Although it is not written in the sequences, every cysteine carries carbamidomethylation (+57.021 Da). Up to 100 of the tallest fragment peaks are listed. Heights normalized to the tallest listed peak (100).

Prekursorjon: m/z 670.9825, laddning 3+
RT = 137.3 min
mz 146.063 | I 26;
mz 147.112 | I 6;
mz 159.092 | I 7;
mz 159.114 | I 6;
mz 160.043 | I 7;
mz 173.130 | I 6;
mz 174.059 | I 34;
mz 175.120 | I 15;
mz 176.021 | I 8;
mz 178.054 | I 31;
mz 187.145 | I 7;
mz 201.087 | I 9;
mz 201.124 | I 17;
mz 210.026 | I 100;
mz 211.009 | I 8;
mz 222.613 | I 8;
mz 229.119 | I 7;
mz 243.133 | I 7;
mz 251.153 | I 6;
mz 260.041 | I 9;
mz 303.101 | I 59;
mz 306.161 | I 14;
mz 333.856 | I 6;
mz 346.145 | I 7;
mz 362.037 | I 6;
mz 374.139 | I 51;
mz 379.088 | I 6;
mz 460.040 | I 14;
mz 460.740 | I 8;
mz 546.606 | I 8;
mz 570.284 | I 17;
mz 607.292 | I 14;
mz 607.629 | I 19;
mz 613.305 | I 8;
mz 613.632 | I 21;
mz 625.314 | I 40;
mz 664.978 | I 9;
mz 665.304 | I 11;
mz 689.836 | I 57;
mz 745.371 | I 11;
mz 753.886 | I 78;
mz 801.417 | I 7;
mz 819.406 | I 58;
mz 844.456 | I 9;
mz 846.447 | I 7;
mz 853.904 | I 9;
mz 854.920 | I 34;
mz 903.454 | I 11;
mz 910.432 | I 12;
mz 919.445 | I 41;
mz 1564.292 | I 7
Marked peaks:
- 175.120: y1+ +R
- 306.161: y2+ +M
- 460.740: y7++
- 625.314: y10++ +TVE
- 689.836: y11++ +E
- 753.886: y12++ +K
- 819.406: y13++ +M
- 546.606: y13+++
- 854.920: y14++ +A
- 570.284: y14+++
- 919.445: y15++ +E
- 174.059: b1+ +[Acetyl]-M
- 303.101: b2+ +E
- 374.139: b3+ +A
- 745.371: y12-NH3++
- 910.432: y15-H2O++
- 146.063: a1+
- 346.145: a3+
- 664.978: parent-H2O+++
- 665.304: parent-NH3+++
- 173.130: int TV-CO
- 201.087: int EA
- 201.124: int TV
- 229.119: int VE
Match: [Acetyl]-MEAMKETVEESLREMR
Probability correct: 0.99
Competing matches: none
Mods: acetylation on the N-terminus
Elemental formula: C81H139N23O30S3
Mass error: +1.8 ppm
Cleavages seen: 9 of 15
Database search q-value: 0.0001
Neutral mass: 2009.926 Da
Order not fixed by the main ion series: T7-E9, E10-E14

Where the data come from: The biological source of the sample is Arabidopsis thaliana. The proteins were cleaved with trypsin. Data acquired on Q Exactive.